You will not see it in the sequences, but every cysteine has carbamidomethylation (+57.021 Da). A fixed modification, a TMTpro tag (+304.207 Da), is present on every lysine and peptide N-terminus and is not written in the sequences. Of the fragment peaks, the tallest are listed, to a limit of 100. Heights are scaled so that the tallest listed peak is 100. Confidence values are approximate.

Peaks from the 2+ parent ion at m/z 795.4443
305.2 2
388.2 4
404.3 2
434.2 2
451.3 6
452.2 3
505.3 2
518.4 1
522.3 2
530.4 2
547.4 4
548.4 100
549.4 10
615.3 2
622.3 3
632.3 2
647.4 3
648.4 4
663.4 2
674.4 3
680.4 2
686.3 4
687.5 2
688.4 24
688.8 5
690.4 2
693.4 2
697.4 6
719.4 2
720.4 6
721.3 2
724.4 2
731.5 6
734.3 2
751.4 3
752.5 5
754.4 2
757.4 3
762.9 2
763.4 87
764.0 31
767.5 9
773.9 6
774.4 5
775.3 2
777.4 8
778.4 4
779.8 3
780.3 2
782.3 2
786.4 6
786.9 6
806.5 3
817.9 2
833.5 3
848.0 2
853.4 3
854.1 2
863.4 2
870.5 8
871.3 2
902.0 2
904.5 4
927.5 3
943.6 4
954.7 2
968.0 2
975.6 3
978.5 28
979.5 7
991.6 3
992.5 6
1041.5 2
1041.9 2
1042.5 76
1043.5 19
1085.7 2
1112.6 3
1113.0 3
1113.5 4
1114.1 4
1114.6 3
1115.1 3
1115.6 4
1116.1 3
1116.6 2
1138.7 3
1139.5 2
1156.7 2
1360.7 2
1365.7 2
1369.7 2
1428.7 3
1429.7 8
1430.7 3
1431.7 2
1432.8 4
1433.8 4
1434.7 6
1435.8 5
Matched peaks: 451.3 y1 | 548.4 y2 | 663.4 y3 | 720.4 y4 | 833.5 y5 | 904.5 y6 | 975.6 y7 | 1138.7 y8 | 615.3 b2 | 686.3 b3 | 757.4 b4 | 870.5 b5 | 927.5 b6 | 1042.5 b7 | 549.4 y2 13C | 721.3 y4 13C | 871.3 b5 13C | 1043.5 b7 13C
Peptide candidates:
1. M[+15.9949]YAALGDPK (confidence 99%)
Elemental formula: C59[13C]14H118N12[15N]4O20S
Calculated monoisotopic mass: 1588.8780 Da
Precursor error: -2.5 ppm
Source protein: DNA-dependent protein kinase catalytic subunit (PRKDC, P78527)
Location: 3613-3621
Residues whose order the peaks leave open: none

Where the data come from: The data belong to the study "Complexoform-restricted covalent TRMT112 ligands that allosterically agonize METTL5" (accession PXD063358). The sample derives from Homo sapiens. The sample: strain: Ramos; material: cells; extract: streptavidin enrichment of probe-labelled proteins (protein-directed ABPP); method: TMT multiplex, MS3, Orbitrap; multiplexed conditions: DMSO or competitors FWG-1A, FWG-1B, FWG-2A, FWG-2B (50 µM, 3 h) followed by alkyne probes FWG-3A, FWG-3B, FWG-4A, FWG-4B (10 µM, 1 h); fraction: 07. The digesting enzyme was trypsin. MS2 fragmentation method: CID. Low-resolution MS/MS; allow 0.5 m/z on fragment masses.